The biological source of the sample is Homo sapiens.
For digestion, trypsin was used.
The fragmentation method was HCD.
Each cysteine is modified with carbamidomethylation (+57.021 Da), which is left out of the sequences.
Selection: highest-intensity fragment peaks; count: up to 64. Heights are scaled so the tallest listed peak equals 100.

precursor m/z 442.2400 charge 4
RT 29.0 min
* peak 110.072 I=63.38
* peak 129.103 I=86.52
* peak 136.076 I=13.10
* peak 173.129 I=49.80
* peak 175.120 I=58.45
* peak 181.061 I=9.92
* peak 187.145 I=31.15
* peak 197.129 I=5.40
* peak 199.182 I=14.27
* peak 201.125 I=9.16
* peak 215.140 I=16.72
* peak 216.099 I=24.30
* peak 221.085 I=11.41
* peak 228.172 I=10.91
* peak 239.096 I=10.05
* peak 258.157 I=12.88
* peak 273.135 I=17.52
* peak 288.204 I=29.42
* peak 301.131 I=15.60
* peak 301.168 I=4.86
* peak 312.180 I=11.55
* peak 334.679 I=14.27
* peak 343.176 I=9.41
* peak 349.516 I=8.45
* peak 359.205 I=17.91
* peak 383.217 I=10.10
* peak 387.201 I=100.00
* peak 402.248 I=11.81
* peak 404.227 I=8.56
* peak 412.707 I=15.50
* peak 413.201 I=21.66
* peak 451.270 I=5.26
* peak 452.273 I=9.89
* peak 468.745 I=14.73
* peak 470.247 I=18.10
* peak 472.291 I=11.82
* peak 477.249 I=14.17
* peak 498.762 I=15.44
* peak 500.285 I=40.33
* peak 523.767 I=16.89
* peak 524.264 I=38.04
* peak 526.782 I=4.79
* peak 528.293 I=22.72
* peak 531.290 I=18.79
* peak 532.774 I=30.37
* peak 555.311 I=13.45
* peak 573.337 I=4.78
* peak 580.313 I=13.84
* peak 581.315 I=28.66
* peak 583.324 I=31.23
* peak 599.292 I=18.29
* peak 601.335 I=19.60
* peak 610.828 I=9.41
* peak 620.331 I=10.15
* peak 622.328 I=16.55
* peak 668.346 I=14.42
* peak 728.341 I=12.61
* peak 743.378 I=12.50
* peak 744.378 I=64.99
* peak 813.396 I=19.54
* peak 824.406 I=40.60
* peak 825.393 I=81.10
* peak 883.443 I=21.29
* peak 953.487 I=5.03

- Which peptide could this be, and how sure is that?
  #1 RTEITIVKPQ(deam)ESAHR	90%

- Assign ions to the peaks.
  110.07 (imm(H)); 175.12 (y(1)); 258.16 (b(2)); 301.17 (b(5)²⁺); 312.18 (y(2)); 359.21 (a(3)); 383.22 (y(3)); 387.20 (b(3)); 413.20 (y(7)²⁺); 470.25 (y(4)); 472.29 (a(4)); 477.25 (y(8)²⁺); 500.29 (b(4)); 526.78 (y(9)²⁺); 531.29 (b(14)³⁺); 573.34 (a(5)); 583.32 (y(10)²⁺); 599.29 (y(5)); 601.34 (b(5)); 728.34 (y(6)); 825.39 (y(7)); 953.49 (y(8))